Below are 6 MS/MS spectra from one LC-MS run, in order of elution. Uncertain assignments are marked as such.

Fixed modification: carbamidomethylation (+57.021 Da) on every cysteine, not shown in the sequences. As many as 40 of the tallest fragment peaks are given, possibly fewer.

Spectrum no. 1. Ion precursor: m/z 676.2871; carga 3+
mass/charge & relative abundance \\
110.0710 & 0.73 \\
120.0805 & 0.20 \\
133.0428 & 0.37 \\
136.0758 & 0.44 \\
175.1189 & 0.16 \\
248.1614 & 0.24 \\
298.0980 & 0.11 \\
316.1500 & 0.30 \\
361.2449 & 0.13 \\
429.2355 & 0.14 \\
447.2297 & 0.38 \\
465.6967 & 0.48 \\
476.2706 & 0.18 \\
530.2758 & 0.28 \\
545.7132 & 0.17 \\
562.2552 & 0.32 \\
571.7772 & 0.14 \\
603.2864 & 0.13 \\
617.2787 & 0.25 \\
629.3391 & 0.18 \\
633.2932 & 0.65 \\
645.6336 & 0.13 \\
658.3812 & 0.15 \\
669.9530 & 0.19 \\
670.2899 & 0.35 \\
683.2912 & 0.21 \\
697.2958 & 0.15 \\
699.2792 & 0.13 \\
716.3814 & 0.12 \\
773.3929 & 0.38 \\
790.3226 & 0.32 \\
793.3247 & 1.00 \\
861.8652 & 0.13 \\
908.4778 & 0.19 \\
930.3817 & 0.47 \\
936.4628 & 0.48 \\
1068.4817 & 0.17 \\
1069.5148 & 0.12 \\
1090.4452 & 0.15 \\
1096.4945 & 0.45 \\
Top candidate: RFPEVSGYCHCADSQGR as its M+1 isotope
Chance of being right: 90%
PTMs: only the fixed ones; Formula: C83H124N28O28S2; Monoisotopic mass: 2024.8581 Da; Backbone bonds with an ion: 12 of 16
Assigned peaks: 175.12: y1, 447.23: y4, 562.26: y5, 633.29: y6, 793.32: y7, 930.38: y8, 465.70: y8²⁺, 545.71: y9²⁺, 699.28: y12²⁺, 861.87: y15²⁺, 530.28: b4, 629.34: b5, 716.38: b6, 773.39: b7, 936.46: b8, 1096.49: b9, 617.28: b10²⁺, 697.30: b11²⁺, 790.32: b13²⁺, 669.95: prec-H2O³⁺, 670.29: prec-NH3³⁺, 298.10: internal CH, 316.15: internal EVS, 110.07: immonium H, 120.08: immonium F, 133.04: immonium C(cam), 136.08: immonium Y

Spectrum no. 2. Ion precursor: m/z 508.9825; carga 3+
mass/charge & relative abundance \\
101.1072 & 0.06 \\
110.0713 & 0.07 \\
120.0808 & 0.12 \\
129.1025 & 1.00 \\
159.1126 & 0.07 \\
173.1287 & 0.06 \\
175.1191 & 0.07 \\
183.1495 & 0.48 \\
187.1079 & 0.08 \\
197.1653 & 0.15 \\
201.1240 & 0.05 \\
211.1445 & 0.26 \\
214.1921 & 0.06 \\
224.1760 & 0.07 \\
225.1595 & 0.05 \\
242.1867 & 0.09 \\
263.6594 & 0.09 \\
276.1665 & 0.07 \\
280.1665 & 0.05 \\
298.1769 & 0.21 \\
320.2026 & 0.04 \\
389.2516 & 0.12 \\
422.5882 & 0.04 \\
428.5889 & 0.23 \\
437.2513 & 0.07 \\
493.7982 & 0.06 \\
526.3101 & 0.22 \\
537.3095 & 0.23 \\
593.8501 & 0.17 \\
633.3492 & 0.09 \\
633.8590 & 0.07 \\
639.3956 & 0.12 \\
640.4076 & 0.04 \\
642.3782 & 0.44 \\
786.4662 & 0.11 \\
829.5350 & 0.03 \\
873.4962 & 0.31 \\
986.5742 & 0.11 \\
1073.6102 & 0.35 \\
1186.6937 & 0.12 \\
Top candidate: KLPLSLSFLHLTR
Chance of being right: 99%
PTMs: none; Formula: C72H121N19O17; Monoisotopic mass: 1523.9188 Da; Backbone bonds with an ion: 11 of 12
Assigned peaks: 175.12: y1, 276.17: y2, 389.25: y3, 526.31: y4, 263.66: y4²⁺, 639.40: y5, 320.20: y5²⁺, 786.47: y6, 873.50: y7, 437.25: y7²⁺, 986.57: y8, 493.80: y8²⁺, 1073.61: y9, 537.31: y9²⁺, 1186.69: y10, 593.85: y10²⁺, 642.38: y11²⁺, 428.59: y11³⁺, 242.19: b2, 633.86: y11-NH3²⁺, 224.18: b2-H2O, 225.16: b2-NH3, 101.11: a1, 214.19: a2, 173.13: internal LS-CO, 183.15: internal LP-CO, 201.12: internal LS, 211.14: internal LP, 280.17: internal PLS-H2O, 298.18: internal PLS, 110.07: immonium H, 120.08: immonium F

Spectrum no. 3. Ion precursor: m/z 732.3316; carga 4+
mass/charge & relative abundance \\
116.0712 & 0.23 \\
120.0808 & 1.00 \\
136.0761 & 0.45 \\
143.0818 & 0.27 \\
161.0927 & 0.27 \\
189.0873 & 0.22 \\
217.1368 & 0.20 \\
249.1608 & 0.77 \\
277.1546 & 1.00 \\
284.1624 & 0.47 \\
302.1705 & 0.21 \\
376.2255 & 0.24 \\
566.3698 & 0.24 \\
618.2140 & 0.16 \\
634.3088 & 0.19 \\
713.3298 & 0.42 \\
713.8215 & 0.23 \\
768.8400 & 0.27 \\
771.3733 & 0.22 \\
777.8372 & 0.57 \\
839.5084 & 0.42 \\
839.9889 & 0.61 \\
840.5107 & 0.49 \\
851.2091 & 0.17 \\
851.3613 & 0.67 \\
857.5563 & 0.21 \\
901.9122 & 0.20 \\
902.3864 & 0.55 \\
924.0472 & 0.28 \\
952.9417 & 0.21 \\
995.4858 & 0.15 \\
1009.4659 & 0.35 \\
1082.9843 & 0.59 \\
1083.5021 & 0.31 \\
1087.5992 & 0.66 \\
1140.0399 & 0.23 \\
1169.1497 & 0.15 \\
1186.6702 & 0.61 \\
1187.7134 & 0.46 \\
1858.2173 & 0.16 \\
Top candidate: STLMN[+0.9840]TLFNTTFETEEASHHEACVR
Chance of being right: 50%
Close rivals: STLMNTLFNTTFETEEASHHEACVR as its M+1 isotope - 30%; STLMNTLFN[+0.9840]TTFETEEASHHEACVR - 5%
Assigned peaks, assuming the first: 634.31: y5, 777.84: y13²⁺, 851.36: y14²⁺, 1082.98: y18²⁺, 189.09: b2, 302.17: b3, 768.84: y13-H2O²⁺, 284.16: b3-H2O, 161.09: a2, 120.08: immonium F

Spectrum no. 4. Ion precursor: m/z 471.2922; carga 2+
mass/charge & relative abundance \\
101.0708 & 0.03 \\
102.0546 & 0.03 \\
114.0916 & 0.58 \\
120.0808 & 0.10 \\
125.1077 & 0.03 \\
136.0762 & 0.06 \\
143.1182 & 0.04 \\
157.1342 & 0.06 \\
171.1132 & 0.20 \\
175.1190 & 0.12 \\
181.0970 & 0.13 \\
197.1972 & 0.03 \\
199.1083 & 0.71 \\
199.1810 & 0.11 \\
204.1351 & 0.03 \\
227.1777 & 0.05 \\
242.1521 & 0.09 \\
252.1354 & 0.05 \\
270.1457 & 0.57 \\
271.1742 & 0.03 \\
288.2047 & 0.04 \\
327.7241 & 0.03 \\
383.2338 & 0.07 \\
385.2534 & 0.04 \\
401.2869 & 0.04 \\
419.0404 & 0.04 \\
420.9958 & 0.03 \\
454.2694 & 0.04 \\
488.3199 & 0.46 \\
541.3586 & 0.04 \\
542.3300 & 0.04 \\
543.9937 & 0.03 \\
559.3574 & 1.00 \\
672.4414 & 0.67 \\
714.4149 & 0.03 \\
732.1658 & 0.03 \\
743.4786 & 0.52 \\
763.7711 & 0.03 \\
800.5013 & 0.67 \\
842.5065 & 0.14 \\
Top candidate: [+42.0106]-VGALASLIR
Chance of being right: 99%
PTMs: acetylation on the N-terminus; Formula: C42H76N12O12; Monoisotopic mass: 940.5706 Da; Backbone bonds with an ion: 8 of 8
Assigned peaks: 175.12: y1, 288.20: y2, 401.29: y3, 488.32: y4, 559.36: y5, 672.44: y6, 743.48: y7, 800.50: y8, 199.11: b2, 270.15: b3, 383.23: b4, 454.27: b5, 271.17: y2-NH3, 542.33: y5-NH3, 181.10: b2-H2O, 252.14: b3-H2O, 114.09: a1, 171.11: a2, 242.15: a3, 199.18: internal LI-CO, 227.18: internal LI

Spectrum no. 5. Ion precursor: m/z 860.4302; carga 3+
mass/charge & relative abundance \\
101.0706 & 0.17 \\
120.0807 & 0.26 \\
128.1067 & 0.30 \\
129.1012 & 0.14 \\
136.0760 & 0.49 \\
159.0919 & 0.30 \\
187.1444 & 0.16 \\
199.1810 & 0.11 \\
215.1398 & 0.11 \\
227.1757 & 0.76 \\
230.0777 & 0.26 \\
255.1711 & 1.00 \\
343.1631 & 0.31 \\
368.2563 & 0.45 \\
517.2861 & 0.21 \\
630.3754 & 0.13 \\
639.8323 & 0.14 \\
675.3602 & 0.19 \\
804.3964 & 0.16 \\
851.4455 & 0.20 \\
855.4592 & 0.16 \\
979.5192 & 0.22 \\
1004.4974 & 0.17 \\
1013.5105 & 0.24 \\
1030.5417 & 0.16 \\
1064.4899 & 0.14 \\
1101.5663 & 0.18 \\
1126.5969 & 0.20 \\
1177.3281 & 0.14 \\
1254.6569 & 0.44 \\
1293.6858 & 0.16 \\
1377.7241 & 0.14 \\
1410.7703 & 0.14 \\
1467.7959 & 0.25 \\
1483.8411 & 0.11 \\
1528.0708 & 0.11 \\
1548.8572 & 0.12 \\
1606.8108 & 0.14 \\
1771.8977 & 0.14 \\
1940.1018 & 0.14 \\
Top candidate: [+42.0106]-LVLWTAEEQGGVGAFQYYQLHK
Chance of being right: 60%
Assigned peaks: 851.45: y6, 255.17: b2, 368.26: b3, 855.46: b7, 129.10: y1-H2O, 1004.50: y18-H2O²⁺, 128.11: a1, 227.18: a2, 101.07: immonium Q, 120.08: immonium F, 136.08: immonium Y, 159.09: immonium W

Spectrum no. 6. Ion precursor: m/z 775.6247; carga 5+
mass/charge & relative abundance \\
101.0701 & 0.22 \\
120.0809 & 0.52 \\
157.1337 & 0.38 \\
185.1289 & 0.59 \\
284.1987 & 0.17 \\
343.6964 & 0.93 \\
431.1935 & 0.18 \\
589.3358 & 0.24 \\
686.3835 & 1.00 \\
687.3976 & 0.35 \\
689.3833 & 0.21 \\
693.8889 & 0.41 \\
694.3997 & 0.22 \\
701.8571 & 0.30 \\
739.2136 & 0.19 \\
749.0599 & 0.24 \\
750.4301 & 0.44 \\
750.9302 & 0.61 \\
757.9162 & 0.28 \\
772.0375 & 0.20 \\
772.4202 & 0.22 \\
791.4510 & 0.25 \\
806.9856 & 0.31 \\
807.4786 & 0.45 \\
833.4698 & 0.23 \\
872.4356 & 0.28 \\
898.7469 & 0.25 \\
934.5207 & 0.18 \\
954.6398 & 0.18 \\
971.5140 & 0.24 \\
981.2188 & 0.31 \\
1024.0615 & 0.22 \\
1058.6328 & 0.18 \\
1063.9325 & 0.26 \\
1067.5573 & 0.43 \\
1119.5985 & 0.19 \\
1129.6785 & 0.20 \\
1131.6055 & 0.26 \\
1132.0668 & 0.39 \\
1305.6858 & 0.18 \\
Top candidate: ALVGKDLLGRFTDLIQSGSFQLHLDSKTFPAETIR
Chance of being right: 90%
PTMs: none; Formula: C175H281N47O52; Monoisotopic mass: 3873.0789 Da; Backbone bonds with an ion: 11 of 34
Assigned peaks: 589.34: y5, 686.38: y6, 343.70: y6²⁺, 689.38: y12²⁺, 757.92: y13²⁺, 1067.56: y19²⁺, 185.13: b2, 284.20: b3, 693.89: b13²⁺, 750.43: b14²⁺, 806.99: b15²⁺, 1119.60: b31³⁺, 1131.61: y10-H2O, 934.52: b18-NH3²⁺, 157.13: a2, 101.07: immonium Q, 120.08: immonium F, 750.93: b14²⁺ isotope

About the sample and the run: Organism of origin: Homo sapiens. Cleaved with trypsin. Fragmentation by HCD.